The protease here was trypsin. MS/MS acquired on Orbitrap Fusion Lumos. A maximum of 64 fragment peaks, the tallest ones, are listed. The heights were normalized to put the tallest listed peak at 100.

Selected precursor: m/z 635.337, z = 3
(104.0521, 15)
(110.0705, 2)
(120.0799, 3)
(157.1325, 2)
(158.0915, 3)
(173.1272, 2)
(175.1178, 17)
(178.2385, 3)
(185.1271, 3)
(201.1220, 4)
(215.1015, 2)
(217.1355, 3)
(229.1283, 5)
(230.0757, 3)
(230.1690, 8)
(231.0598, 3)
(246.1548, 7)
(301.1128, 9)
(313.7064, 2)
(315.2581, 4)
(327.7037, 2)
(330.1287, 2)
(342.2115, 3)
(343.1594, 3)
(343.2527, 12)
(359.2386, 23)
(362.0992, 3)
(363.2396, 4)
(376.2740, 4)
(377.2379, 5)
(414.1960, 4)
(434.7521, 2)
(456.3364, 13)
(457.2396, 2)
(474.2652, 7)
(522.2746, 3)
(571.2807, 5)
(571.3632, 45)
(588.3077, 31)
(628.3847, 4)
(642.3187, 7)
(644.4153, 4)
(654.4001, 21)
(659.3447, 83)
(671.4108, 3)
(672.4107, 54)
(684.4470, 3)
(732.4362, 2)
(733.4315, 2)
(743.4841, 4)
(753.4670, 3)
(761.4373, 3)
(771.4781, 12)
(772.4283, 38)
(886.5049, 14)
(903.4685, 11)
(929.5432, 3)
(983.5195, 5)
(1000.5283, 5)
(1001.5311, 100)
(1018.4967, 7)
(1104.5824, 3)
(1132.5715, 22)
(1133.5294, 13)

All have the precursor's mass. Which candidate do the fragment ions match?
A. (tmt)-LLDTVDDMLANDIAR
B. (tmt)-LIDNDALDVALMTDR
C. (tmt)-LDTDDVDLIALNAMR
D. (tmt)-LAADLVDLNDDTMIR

(A)

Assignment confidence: near certain
Fragment matches: y1 = 175.1178; y2 = 246.1548; y3 = 359.2386; y4 = 474.2652; y5 = 588.3077; y6 = 659.3447; y7 = 772.4283; y8 = 903.4685; y9 = 1018.4967; y10 = 1133.5294; b1 = 343.2527; b2 = 456.3364; b3 = 571.3632; b4 = 672.4107; b5 = 771.4781; b6 = 886.5049; b7 = 1001.5311; b8 = 1132.5715; y1-NH3 = 158.0915; y2-NH3 = 229.1283; y3-NH3 = 342.2115; y4-NH3 = 457.2396; y5-NH3 = 571.2807; y6-NH3 = 642.3187; b4-H2O = 654.4001; b5-H2O = 753.4670; b7-H2O = 983.5195; a1 = 315.2581; a4 = 644.4153; a5 = 743.4841; a8 = 1104.5824; int(LA-CO) = 157.1325; int(TV-CO) = 173.1272; int(LA) = 185.1271; int(TV) = 201.1220; int(VD) = 215.1015; int(ND) = 230.0757; int(DD) = 231.0598; int(AND) = 301.1128; int(VDD) = 330.1287; int(NDI) = 343.1594; int(DDM) = 362.0992; int(LAND) = 414.1960; imm M = 104.0521; tag ion = 230.1690